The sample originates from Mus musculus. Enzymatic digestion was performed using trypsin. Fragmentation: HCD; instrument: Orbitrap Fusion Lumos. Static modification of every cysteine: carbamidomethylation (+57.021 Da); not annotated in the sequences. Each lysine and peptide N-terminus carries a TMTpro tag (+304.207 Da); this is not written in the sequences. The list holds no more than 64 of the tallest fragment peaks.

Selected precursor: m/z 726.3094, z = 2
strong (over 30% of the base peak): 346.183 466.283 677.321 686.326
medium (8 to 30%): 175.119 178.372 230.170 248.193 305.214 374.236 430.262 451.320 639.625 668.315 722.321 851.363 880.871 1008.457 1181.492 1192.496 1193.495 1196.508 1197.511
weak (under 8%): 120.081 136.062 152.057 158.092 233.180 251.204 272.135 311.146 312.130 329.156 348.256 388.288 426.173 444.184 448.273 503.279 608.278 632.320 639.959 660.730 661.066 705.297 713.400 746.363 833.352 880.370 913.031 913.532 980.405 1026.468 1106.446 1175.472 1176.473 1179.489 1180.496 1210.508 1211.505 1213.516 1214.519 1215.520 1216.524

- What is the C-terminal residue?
  Arginine, symbol R.

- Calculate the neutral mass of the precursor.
  Taking the proton mass 1.00728 off the m/z and then multiplying by 2 gives 1450.604 Da.

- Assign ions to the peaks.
  175.119: y1, 346.183: y3, 608.278: y5, 722.321: y6, 851.363: y7, 980.405: y8, 158.092: y1-NH3, 272.135: y2-NH3, 329.156: y3-NH3, 444.184: y4-NH3, 705.297: y6-NH3, 833.352: y7-H2O, 503.279: b2-H3PO4, 632.320: b3-H3PO4, 746.363: b4-H3PO4, 1008.457: b6-H3PO4, 677.321: p-H3PO4++, 120.081: F immonium, 305.214: intact tag

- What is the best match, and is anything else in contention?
  - S[Phospho]EENFDGNR | 0.99

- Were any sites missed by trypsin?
  No missed sites.

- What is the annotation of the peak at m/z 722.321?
  m/z: 722.321 | Ion: y6 | Description: the last 6 residues (NFDGNR), charge 1+

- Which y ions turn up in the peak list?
  y1, y3, y5, y6, y7 and y8.